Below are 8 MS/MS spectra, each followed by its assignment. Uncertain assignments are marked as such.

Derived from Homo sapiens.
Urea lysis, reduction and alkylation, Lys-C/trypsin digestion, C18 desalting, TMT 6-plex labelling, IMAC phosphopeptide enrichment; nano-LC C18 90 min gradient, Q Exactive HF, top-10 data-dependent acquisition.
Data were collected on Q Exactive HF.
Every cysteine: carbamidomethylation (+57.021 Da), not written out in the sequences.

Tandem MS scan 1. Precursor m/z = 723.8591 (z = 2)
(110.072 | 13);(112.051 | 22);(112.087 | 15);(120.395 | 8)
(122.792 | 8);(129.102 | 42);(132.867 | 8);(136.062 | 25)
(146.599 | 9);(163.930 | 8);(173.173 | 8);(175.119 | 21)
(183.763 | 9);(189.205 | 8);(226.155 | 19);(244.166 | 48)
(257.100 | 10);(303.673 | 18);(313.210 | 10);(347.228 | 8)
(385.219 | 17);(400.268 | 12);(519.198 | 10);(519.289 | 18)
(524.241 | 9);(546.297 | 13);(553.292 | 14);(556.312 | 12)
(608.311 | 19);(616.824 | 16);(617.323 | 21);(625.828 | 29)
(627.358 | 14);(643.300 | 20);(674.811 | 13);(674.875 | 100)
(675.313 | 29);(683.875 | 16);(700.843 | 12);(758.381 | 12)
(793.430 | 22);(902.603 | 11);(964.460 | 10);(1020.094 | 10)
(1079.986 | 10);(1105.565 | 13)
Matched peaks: no assignments
Peptide matches: unassigned
Measured neutral mass: 1445.704 Da

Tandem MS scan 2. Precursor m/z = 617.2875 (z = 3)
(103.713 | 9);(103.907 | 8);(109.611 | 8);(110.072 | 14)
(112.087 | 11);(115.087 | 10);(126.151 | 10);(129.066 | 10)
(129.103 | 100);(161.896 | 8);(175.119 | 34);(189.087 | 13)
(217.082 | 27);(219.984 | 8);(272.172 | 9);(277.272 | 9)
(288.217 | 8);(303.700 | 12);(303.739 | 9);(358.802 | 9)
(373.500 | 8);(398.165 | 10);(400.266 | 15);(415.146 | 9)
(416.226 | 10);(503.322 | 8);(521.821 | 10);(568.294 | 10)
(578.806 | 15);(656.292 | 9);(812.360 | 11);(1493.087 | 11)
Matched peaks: no assignments
Peptide matches: not identified
Measured neutral mass: 1848.841 Da

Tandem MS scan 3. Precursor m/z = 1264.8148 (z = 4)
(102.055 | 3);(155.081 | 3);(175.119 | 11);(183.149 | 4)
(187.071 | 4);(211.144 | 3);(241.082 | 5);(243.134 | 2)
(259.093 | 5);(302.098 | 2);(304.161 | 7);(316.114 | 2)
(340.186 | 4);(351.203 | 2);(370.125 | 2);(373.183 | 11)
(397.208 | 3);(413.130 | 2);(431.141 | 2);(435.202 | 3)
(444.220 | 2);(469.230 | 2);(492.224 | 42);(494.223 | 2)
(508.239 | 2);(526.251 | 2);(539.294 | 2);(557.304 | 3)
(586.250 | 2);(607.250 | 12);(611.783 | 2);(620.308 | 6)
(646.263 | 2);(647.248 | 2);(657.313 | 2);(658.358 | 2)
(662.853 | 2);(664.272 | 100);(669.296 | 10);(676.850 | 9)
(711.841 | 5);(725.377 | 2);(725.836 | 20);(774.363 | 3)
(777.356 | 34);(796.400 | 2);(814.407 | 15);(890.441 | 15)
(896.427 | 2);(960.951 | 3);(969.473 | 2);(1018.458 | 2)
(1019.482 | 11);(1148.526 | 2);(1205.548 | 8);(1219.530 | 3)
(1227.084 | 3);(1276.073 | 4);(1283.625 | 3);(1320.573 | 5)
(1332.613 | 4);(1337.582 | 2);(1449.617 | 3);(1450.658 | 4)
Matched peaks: no assignments
Peptide matches: unknown
Measured neutral mass: 5055.230 Da

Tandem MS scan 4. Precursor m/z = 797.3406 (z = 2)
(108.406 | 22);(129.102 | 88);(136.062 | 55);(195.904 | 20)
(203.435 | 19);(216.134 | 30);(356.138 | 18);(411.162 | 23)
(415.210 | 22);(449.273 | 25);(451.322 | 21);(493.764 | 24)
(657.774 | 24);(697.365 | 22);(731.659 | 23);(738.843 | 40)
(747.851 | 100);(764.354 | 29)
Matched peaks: no assignments
Peptide matches: none found
Measured neutral mass: 1592.667 Da

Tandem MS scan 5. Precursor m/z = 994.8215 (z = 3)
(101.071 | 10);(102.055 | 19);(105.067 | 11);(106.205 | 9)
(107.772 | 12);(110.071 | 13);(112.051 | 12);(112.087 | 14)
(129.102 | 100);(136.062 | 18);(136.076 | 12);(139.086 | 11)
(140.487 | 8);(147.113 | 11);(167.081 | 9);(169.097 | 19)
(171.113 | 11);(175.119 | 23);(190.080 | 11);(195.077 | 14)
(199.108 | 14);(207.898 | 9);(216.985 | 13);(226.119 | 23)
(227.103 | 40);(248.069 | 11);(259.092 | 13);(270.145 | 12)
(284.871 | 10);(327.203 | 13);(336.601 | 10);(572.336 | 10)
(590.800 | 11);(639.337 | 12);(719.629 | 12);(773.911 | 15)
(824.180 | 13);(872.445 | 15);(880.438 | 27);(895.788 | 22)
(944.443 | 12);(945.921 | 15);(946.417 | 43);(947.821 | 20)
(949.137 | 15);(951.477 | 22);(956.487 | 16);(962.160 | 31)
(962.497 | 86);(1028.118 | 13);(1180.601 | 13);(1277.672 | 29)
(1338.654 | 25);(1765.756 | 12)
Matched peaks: no assignments
Peptide matches: unassigned
Measured neutral mass: 2981.443 Da

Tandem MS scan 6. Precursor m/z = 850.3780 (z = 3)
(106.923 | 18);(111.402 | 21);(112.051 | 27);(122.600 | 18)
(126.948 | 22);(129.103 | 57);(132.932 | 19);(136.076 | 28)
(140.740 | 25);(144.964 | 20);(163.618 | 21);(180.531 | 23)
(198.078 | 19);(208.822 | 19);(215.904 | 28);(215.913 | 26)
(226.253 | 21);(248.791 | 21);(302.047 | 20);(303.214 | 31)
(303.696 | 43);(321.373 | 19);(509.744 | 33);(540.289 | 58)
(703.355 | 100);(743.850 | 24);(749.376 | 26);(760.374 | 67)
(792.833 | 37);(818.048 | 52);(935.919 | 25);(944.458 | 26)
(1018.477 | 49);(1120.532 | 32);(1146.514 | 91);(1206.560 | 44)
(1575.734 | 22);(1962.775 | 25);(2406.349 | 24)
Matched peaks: no assignments
Peptide matches: unassigned
Measured neutral mass: 2548.112 Da

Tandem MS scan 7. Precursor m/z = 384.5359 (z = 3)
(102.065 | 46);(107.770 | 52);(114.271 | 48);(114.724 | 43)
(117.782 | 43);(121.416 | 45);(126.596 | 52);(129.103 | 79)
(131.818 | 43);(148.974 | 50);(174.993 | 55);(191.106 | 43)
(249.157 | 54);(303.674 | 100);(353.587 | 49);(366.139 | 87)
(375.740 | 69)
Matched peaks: no assignments
Peptide matches: none found
Measured neutral mass: 1150.586 Da

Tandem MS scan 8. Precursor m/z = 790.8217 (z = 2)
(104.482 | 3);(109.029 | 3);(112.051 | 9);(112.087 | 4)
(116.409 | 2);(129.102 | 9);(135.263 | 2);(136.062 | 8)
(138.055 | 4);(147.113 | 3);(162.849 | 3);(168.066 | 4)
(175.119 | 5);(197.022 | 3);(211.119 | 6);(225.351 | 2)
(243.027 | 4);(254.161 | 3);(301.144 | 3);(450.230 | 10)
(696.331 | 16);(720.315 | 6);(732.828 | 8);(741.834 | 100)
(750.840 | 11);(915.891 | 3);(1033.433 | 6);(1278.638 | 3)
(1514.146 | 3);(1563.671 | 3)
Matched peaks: no assignments
Peptide matches: none found
Measured neutral mass: 1579.629 Da